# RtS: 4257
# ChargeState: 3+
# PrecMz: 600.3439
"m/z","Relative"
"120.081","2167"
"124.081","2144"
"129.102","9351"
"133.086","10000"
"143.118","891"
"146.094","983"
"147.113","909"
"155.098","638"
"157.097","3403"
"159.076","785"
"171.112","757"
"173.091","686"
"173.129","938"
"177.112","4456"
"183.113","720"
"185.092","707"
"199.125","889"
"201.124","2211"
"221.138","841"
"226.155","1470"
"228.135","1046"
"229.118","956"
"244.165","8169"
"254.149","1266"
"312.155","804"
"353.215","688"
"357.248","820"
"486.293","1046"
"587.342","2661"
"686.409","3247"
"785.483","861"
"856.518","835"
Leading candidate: GVASLLTTAEAVVTEIPK
Probability correct: 99%
Modified residues: none
Mass error: +0.6 ppm
Matched intensity: 61%
Bonds covered: 10 of 17
Source protein: 60 kDa heat shock protein, mitochondrial (Hspd1, P63038)
Protein's organism: Mus musculus
Identified fragments:
a2	129.102
internal-VA-CO	143.118
y1	147.113
b2	157.097
internal-AS	159.076
internal-VA	171.112
internal-TA	173.091
internal-SL-CO	173.129
internal-SL-H2O	183.113
internal-SL	201.124
y2-H2O	226.155
b3	228.135
y2	244.165
y3	357.248
y4	486.293
y5	587.342
y6	686.409
y7	785.483
y8	856.518

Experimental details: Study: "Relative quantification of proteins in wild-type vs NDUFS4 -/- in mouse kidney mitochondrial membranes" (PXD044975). Species of origin: Mus musculus. Experimental condition: material: kidney mitochondrial membranes; genotype: Ndufs4 knockout (-/-); health: Leigh syndrome model; time: age 4-5 weeks. The sample was digested using trypsin. Instrument: Q Exactive HF (fragmentation by HCD).